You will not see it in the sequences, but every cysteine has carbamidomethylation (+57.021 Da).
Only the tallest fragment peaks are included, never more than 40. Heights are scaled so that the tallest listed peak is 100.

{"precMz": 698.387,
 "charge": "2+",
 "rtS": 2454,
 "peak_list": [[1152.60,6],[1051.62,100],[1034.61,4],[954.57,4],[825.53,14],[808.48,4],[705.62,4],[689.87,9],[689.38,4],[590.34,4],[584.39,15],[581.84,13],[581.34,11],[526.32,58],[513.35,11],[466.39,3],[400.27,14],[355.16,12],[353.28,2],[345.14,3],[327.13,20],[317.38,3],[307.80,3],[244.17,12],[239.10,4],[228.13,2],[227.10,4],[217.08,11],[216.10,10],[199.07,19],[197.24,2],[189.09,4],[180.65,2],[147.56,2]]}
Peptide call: DTQPEQLALRPK, probability 0.99
PTMs: none | Elemental formula: C60H102N18O20 | Calculated mass: 1394.7518 Da | Protein: Apoptosis-inducing factor 3 (AIFM3, Q96NN9) | Species: Homo sapiens | Neutral mass: 1394.759 Da
What each peak is: 244.17: y2, 400.27: y3, 513.35: y4, 584.39: y5, 825.53: y7, 954.57: y8, 1051.62: y9, 526.32: y9(2+), 590.34: y10(2+), 217.08: b2, 345.14: b3, 1152.60: b10, 1034.61: y9-NH3, 581.34: y10-H2O(2+), 581.84: y10-NH3(2+), 199.07: b2-H2O, 327.13: b3-H2O, 189.09: a2, 689.38: precursor-H2O(2+), 689.87: precursor-NH3(2+), 227.10: int PE, 355.16: int QPE

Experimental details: The analysed material came from Homo sapiens. Spectra were acquired by HCD fragmentation.